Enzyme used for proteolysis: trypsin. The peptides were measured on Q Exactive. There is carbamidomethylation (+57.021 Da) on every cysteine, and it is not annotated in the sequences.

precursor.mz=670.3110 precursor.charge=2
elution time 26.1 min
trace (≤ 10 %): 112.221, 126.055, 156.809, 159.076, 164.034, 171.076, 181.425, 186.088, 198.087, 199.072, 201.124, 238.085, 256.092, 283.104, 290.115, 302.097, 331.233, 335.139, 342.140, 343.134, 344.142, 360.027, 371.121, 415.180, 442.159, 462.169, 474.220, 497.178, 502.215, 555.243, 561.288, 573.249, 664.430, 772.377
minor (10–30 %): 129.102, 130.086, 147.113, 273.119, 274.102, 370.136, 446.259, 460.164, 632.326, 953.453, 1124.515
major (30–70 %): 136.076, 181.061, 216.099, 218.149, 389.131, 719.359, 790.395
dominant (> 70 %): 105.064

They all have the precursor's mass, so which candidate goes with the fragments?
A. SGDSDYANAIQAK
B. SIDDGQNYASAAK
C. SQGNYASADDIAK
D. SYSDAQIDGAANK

(C)
In terms of matched b and y ions, the counts are 2 for A, 3 for B, 12 for C and 1 for D.

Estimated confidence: near certain, 99%
Fragment matches:
y1	147.11
y2	218.15
y3	331.23
y4	446.26
y5	561.29
y6	632.33
y7	719.36
y8	790.40
y9	953.45
y11	1124.52
b2	216.10
b3	273.12
y1-H2O	129.10
y1-NH3	130.09
y2-NH3	201.12
y8-H2O	772.38
b2-H2O	198.09
b2-NH3	199.07
b3-NH3	256.09
b4-NH3	370.14
internal AS	159.08
internal QG	186.09
internal SAD	274.10
internal ADD	302.10
internal DDI	344.14
internal SADD	389.13
internal ADDI	415.18
Imm-Y	136.08